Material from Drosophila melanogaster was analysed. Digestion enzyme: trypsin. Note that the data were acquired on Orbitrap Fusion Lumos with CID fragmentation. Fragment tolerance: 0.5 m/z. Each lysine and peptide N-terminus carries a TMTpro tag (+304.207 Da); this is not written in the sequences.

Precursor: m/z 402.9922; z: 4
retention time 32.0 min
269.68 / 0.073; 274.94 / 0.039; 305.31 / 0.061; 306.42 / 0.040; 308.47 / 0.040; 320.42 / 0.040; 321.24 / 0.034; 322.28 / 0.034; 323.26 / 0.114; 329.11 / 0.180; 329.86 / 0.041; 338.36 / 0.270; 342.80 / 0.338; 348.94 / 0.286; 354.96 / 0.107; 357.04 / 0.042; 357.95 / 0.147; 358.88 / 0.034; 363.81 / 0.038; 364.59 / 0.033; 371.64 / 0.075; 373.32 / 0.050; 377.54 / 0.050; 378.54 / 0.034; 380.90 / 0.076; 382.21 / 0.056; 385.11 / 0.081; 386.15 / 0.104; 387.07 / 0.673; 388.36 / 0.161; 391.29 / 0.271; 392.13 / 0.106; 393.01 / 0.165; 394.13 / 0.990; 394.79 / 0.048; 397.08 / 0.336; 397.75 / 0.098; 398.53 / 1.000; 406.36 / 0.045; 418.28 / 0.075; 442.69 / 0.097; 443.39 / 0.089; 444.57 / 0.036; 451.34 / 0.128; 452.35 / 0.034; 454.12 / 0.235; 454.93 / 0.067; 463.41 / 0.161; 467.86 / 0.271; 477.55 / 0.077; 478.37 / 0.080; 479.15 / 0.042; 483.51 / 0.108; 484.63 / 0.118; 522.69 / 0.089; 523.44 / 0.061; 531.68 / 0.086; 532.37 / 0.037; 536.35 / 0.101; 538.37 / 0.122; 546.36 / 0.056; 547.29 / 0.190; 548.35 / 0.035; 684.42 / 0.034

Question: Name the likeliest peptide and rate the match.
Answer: IEHIHHSK
Confidence in the match: 99%

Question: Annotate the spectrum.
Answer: 451.34 -> y(1), 538.37 -> y(2), 338.36 -> y(3)(2+), 463.41 -> y(5)(2+), 531.68 -> y(6)(2+), 418.28 -> b(1), 547.29 -> b(2), 684.42 -> b(3), 342.80 -> b(3)(2+), 467.86 -> b(5)(2+), 536.35 -> b(6)(2+), 387.07 -> b(7)(3+), 398.53 -> p-H2O(4+), 452.35 -> y(1) 13C, 548.35 -> b(2) 13C

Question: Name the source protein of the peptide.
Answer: Large ribosomal subunit protein eL21 (RpL21, Q9V9M7), residues 93 to 100.

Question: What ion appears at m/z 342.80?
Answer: The ion observed at m/z 342.80 is b(3)(2+). It represents the first 3 residues (IEH), charge 2+.